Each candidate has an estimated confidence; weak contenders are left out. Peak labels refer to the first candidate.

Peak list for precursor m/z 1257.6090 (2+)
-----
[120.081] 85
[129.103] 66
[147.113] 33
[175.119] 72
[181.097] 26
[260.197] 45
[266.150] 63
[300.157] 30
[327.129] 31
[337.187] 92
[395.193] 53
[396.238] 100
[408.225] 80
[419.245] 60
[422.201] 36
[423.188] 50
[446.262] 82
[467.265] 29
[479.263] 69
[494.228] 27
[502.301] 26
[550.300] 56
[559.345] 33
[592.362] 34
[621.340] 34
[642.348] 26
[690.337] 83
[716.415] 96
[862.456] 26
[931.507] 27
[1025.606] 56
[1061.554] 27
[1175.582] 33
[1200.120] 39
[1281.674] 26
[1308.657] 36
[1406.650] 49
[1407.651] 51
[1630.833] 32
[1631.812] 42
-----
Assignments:
y1-H2O: 129.103
y1: 147.113
y2: 260.197
b3-H3PO4: 327.129
y4: 446.262
y5: 559.345
y9: 1025.606
Proposed peptides: {"QES[Phospho]IAEAVSHEVEPIQQIGELK": 0.60, "QESIAEAVS[Phospho]HEVEPIQQIGELK": 0.25}
Source protein: ER membrane protein (pkr1, Q7SE67)
Species: Neurospora crassa
Observed mass: 2513.203 Da

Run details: Sample: Neurospora crassa. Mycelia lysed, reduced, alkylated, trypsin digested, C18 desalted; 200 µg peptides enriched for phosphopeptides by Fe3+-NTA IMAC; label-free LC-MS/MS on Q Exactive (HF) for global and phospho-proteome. Experimental condition: strain: FGSC 2489; genotype: wild type; medium: Vogel's salts, pre-grown on 2% sucrose; treatment: D-glucose; dose: 2 mM; time: 2 minute; extract: IMAC phosphopeptide enrichment. Proteins were subjected to digestion with trypsin.